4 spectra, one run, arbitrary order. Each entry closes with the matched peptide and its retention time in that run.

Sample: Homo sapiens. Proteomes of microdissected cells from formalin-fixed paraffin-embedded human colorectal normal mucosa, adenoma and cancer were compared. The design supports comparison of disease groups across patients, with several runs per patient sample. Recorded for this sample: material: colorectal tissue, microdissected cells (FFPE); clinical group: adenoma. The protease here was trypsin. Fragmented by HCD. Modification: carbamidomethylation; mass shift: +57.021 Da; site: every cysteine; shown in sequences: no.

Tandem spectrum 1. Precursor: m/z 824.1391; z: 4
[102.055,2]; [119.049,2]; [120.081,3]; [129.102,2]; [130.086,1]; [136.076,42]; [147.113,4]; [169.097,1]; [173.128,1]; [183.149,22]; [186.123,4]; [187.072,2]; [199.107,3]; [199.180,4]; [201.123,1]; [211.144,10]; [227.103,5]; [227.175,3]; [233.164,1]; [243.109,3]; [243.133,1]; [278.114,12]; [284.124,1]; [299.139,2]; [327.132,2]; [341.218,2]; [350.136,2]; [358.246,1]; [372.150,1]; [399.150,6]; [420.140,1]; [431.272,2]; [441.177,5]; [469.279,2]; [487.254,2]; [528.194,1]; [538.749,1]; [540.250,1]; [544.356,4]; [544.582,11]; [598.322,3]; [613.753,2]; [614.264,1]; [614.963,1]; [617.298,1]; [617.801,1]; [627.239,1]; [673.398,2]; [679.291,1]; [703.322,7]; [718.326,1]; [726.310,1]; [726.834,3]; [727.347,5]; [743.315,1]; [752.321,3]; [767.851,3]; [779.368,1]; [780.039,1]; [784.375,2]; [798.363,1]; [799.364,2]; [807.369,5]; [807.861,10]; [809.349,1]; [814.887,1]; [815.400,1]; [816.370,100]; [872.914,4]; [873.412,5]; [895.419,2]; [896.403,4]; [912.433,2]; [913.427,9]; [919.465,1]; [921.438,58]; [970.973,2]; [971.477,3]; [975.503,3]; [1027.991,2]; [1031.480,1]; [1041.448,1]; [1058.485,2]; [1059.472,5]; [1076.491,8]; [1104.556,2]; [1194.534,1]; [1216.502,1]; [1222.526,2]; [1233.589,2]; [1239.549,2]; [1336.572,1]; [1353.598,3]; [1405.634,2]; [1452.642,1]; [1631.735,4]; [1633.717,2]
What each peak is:
816.370,y14++
921.438,y16++
136.076,imm Y
183.149,internal PI-CO
278.114,internal YN
544.582,y14+++
211.144,internal PI
807.861,y14-NH3++
913.427,b8+
1076.491,b9+
703.322,y12++
399.150,internal PEGD
807.369,y14-H2O++
873.412,y15++ isotope
441.177,internal YYN
1059.472,b9-NH3+
227.103,internal PE
199.180,a2+
544.356,y4+
872.914,y15++
1631.735,y14+
896.403,b8-NH3+
147.113,y1+
767.851,y13++
971.477,y17++ isotope
1353.598,b11+
598.322,b5+
975.503,y8+
199.107,internal PE-CO
227.175,b2+
243.109,internal NQ
1239.549,b10+
970.973,y17++
129.102,y1-H2O+
327.132,internal YY
299.139,internal YY-CO
1233.589,y10+
1104.556,y9+
1027.991,y18++
895.419,b8-H2O+
187.072,internal EG
1405.634,y12+
1058.485,b9-H2O+
912.433,y16-H2O++
102.055,imm E
341.218,b3+
469.279,b4+
350.136,internal GEY
1222.526,b10-NH3+
431.272,y3+
673.398,y5+
284.124,internal PEG
1336.572,b11-NH3+
130.086,y1-NH3+
528.194,internal PEGDE
372.150,internal NQE
617.801,y10++ isotope
617.298,y10++
243.133,internal EL
Hits:
  LLNQEEGEYYNVPIPEGDEEGNMELRQK - 99%
RT (min): 147.7

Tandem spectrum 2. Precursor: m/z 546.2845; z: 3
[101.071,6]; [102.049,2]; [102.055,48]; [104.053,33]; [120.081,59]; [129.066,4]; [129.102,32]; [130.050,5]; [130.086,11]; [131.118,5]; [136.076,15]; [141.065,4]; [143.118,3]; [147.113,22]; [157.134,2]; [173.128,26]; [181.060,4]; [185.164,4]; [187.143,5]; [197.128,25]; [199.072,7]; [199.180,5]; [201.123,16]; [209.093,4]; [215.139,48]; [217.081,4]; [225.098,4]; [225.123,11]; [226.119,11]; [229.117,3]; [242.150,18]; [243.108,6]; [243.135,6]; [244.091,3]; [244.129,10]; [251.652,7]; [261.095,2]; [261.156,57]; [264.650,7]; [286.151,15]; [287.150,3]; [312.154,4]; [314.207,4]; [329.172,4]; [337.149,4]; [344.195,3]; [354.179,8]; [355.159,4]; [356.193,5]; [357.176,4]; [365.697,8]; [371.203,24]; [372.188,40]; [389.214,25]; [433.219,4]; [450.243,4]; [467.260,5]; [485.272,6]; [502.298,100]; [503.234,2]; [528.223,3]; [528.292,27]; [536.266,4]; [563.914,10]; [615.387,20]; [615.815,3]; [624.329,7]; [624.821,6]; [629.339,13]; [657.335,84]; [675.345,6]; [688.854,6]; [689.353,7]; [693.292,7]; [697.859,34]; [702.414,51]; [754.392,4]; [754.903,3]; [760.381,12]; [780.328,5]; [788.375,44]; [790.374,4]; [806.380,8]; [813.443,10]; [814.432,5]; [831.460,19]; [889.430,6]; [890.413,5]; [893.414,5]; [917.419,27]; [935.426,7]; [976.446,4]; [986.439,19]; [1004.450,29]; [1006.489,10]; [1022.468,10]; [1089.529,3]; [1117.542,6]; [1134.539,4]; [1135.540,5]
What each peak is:
502.298,y4+
657.335,b5-H2O+
120.081,imm F
261.156,y2+
702.414,y6+
215.139,a2+
102.055,a1+
788.375,b6-H2O+
372.188,b3-H2O+
697.859,y11++
104.053,imm M
129.102,y1-H2O+
1004.450,b8-H2O+
528.292,b4-H2O+
917.419,b7-H2O+
173.128,internal SI-CO
389.214,y3+
371.203,y3-H2O+
147.113,y1+
615.387,y5+
831.460,y7+
242.150,internal LQ
201.123,internal SI
286.151,internal RE
225.123,b2-H2O+
130.086,y1-NH3+
813.443,y7-H2O+
1022.468,b8+
244.129,y2-NH3+
806.380,b6+
199.072,internal ES-H2O
264.650,b4-H2O++
935.426,b7+
251.652,y4++
624.329,y10++
689.353,y11-NH3++
675.345,b5+
485.272,y4-NH3+
1117.542,b9-H2O+
243.135,b2+
624.821,b10++
101.071,imm Q
688.854,b11++
243.108,internal QN
814.432,y7-NH3+
1135.540,b9+
356.193,internal LQN
217.081,internal ES
754.392,y12++
329.172,b5-H2O++
314.207,internal SIL
433.219,internal FRE
615.815,b10-H2O++
Hits:
  ELFREMESILQNK - 99%
RT (min): 171.5

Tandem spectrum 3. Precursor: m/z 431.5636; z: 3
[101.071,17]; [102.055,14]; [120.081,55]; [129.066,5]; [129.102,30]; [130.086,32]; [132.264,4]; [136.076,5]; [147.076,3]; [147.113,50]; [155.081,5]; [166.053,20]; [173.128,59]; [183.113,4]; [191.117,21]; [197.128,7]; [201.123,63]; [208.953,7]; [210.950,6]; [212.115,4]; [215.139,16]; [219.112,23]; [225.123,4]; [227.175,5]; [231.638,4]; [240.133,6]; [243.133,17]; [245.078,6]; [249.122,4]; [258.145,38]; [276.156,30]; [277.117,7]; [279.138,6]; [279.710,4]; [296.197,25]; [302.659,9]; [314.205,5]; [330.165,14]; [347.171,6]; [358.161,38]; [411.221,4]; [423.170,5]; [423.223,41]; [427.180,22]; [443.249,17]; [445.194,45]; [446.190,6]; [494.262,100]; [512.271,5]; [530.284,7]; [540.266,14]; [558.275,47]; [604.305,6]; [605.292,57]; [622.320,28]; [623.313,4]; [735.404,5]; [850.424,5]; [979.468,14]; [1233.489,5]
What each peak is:
494.262,y4+
201.123,b2+
173.128,a2+
605.292,y5-NH3+
120.081,imm F
147.113,y1+
558.275,b5+
445.194,internal SLED
423.223,y3+
358.161,internal LED
258.145,y2-H2O+
130.086,y1-NH3+
129.102,y1-H2O+
276.156,y2+
622.320,y5+
296.197,b3-H2O+
219.112,internal AF
191.117,internal AF-CO
443.249,b4+
101.071,imm Q
243.133,internal LE
215.139,internal LE-CO
540.266,b5-H2O+
330.165,internal SLE
102.055,imm E
979.468,y8+
302.659,y5-H2O++
530.284,a5+
277.117,internal FE
604.305,y5-H2O+
245.078,internal ED
347.171,internal QAF
735.404,y6+
850.424,y7+
314.205,b3+
249.122,internal FE-CO
225.123,internal LE-H2O
183.113,b2-H2O+
212.115,y3++
Hits:
  ISLEDIQAFEK - 99%
RT (min): 157.3

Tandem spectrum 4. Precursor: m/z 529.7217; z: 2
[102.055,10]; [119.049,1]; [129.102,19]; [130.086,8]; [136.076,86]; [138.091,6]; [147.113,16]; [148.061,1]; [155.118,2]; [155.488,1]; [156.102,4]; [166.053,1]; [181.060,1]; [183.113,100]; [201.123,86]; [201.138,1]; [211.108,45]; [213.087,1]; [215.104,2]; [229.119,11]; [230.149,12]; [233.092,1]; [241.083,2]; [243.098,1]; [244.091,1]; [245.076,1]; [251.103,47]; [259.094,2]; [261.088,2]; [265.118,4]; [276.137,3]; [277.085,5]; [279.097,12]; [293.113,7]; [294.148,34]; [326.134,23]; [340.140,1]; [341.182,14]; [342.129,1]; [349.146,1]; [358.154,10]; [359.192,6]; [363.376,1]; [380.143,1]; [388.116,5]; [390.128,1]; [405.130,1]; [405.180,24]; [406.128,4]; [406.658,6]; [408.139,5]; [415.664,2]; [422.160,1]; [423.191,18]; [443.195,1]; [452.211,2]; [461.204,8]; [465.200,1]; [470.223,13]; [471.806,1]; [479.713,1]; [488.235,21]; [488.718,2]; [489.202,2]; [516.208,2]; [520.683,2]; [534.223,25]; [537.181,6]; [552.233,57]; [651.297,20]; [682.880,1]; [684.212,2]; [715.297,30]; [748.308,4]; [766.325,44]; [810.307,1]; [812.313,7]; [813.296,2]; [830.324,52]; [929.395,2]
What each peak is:
201.123,a2+
136.076,imm Y
552.233,y4+
830.324,y6+
251.103,internal DY-CO
211.108,b2-H2O+
766.325,y6-CH4SO+
294.148,y2+
715.297,y5+
534.223,y4-H2O+
405.180,y3-H2O+
326.134,b3-H2O+
488.235,y4-CH4SO+
651.297,y5-CH4SO+
129.102,y1-H2O+
423.191,y3+
147.113,y1+
230.149,y2-CH4SO+
279.097,internal DY
229.119,b2+
358.154,y5++
102.055,a1+
130.086,y1-NH3+
293.113,internal YE
812.313,y6-H2O+
406.658,y6-H2O++
359.192,y3-CH4SO+
537.181,internal DYEE
388.116,internal EEM(+15.99)-H2O
277.085,internal EM(+15.99)
408.139,internal DYE
265.118,internal YE-CO
406.128,internal EEM(+15.99)
276.137,y2-H2O+
259.094,internal EE
415.664,y6++
241.083,internal EE-H2O
813.296,y6-NH3+
489.202,b4-H2O+
929.395,y7+
215.104,internal VD
390.128,internal DYE-H2O
349.146,y5-H2O++
465.200,y7++
Hits:
  EVDYEEM(+15.99)K - 99%
RT (min): 32.9